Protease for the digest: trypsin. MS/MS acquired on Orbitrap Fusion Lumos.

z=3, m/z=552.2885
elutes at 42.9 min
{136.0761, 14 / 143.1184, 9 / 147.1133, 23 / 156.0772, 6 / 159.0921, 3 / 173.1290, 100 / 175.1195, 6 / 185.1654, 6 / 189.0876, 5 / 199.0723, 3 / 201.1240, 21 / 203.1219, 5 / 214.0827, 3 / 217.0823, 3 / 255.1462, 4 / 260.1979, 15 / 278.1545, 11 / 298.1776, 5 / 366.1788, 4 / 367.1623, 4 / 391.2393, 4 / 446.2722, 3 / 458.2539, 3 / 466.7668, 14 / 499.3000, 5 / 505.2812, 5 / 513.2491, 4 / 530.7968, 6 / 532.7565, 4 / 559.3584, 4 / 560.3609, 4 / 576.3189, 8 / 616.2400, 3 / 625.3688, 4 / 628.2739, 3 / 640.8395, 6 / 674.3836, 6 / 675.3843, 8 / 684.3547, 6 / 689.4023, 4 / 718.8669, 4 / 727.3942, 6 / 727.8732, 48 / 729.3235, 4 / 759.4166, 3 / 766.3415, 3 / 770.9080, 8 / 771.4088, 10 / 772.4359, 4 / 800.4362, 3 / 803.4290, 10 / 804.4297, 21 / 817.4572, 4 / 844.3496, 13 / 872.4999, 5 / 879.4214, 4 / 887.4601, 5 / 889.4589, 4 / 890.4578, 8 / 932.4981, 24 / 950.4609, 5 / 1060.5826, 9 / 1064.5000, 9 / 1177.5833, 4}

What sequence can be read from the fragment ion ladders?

The 3+ precursor at m/z 552.2885 corresponds to a neutral mass of 1653.844 Da.

y series read C-terminus first; origin at water plus a proton (19.018):
y1 147.1133: +128.0955 = K
y2 278.1545: +131.0412 = M
y3 391.2393: +113.0848 = L/I
y4 505.2812: +114.0419 = N
y5 576.3189: +71.0377 = A
y6 689.4023: +113.0834 = L/I
y7 817.4572: +128.0549 = Q
y8 932.4981: +115.0409 = D
y9 1060.5826: +128.0845 = K
End of the y ladder to MH+: 594.27 = a gap (residues unknown)

The steps fix {594.27}KDQLANLMK, where a mass stands for residues that they leave open. L is written for L/I.

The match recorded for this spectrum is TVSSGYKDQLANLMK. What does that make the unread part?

TVSSGY weighs 594.265, for the gap of 594.27.
The peptide's calculated mass is 1653.840 Da.

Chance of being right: 99%
Peak labels:
136.08,immonium Y
147.11,y1+
173.13,a2+
201.12,b2+
278.15,y2+
391.24,y3+
505.28,y4+
530.80,y9++
576.32,y5+
640.84,y11++
684.35,y12++
689.40,y6+
718.87,y13-H2O++
727.87,y13++
800.44,y7-NH3+
817.46,y7+
932.50,y8+
1060.58,y9+